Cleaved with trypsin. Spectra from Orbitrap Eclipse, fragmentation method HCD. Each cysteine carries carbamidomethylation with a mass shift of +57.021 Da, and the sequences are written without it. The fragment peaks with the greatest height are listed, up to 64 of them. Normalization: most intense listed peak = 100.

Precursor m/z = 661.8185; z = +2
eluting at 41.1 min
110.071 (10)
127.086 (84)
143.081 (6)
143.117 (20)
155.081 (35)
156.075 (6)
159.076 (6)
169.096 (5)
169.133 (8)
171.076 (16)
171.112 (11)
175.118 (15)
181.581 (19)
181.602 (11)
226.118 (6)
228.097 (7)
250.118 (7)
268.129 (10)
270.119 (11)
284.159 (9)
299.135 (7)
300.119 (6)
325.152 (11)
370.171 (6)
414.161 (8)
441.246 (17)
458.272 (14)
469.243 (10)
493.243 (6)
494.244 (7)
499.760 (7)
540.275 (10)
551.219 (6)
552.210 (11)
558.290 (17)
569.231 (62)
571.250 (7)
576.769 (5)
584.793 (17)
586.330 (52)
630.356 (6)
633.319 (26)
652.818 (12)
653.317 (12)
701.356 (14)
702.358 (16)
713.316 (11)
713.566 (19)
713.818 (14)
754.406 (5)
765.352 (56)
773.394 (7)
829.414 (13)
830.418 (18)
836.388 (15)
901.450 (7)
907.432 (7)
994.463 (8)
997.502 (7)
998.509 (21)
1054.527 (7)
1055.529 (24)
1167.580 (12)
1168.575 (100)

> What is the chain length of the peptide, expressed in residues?
Number of residues: 14.

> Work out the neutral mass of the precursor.
1321.622 Da = 2 × (m/z − 1.00728).

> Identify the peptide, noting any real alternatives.
AVGTSAAPVPSDNH
Certainty: high
Close rivals: none in contention

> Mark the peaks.
156.075 (y1); 270.119 (y2); 569.231 (y5); 765.352 (y7); 836.388 (y8); 907.432 (y9); 994.463 (y10); 576.769 (y12(2+)); 171.112 (b2); 558.290 (b7); 754.406 (b9); 1167.580 (b13); 551.219 (y5-18); 552.210 (y5-17); 469.243 (b6-18); 540.275 (b7-18); 143.117 (a2); 652.818 (prec-18(2+)); 653.317 (prec-17(2+)); 284.159 (VPS internal); 300.119 (PSD internal); 414.161 (PSDN internal); 110.071 (imm. H)